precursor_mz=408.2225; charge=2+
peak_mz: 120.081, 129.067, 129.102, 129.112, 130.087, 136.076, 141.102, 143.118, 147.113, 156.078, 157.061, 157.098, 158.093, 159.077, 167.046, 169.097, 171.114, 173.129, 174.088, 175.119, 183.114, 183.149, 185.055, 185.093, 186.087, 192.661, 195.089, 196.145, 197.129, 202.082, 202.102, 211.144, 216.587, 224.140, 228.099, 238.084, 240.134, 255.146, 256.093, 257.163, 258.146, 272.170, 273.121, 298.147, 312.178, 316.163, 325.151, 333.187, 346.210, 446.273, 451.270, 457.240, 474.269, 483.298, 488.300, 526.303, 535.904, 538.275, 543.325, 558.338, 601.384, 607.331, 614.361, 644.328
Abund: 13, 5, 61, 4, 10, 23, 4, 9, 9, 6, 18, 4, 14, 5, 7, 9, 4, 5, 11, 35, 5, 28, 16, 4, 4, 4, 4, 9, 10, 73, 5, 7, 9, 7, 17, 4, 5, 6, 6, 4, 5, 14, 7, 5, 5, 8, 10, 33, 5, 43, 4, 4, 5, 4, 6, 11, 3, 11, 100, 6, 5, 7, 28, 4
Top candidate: SNAPIGTR
Reliability: 0.98
Close rivals: none found
PTMs: none
Error: +0.9 ppm
Explained intensity: 58%
Bonds covered: 5 of 7
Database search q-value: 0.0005
Source protein: Glucose-repressible gene protein (ALT_7230, A0AAN5YLY5)
Position in protein: 34-41
Precursor neutral mass: 814.430 Da
Cleavage: one end was not made by the enzyme
Order taken from the database: S1-N2, G6-T7
Fragment matches: {"imm(R)": 129.112, "internal AP-CO": 141.102, "internal IG-CO": 143.118, "y1-NH3": 158.093, "internal GT": 159.077, "internal AP": 169.097, "internal IG": 171.114, "a2": 174.088, "y1": 175.119, "internal PI-CO": 183.149, "b2-NH3": 185.055, "internal NA": 186.087, "b2": 202.082, "internal PI": 211.144, "b3-NH3": 256.093, "y5 2+": 272.170, "b3": 273.121, "y3-NH3": 316.163, "y3": 333.187, "y4": 446.273, "y5-NH3": 526.303, "y5": 543.325, "y6": 614.361}

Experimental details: Sample details: material: conidial surface peptides (trypsin shaving); medium: potato dextrose agar. The digest was prepared with trypsin. Recorded on Q Exactive HF.